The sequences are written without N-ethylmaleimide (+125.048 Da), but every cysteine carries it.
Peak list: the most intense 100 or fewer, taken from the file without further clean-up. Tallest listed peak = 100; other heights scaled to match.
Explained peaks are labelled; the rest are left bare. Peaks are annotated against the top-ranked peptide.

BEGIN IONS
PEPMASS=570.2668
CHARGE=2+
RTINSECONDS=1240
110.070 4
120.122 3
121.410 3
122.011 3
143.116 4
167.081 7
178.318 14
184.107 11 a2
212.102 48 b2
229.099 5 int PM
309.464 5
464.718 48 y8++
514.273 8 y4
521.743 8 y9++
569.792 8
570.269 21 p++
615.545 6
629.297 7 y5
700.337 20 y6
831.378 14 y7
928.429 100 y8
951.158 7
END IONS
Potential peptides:
#1 PNPMADNQPR	99%
Mods: none; Molecular formula: C46H74N16O16S; Monoisotopic mass: 1138.5189 Da; Precursor mass error: +0.1 ppm; Bonds covered: 6 of 9; Residues the ladder does not order: N7-R10

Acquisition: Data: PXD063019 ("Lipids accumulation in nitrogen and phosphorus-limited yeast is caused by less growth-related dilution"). Organisms in this study: Yarrowia lipolytica and Rhodotorula toruloides. Sample details: strain: IFO0880; material: cells; method: label-free data-dependent acquisition, Orbitrap Fusion Lumos. Cleavage enzyme: trypsin. MS2 fragmentation method: HCD.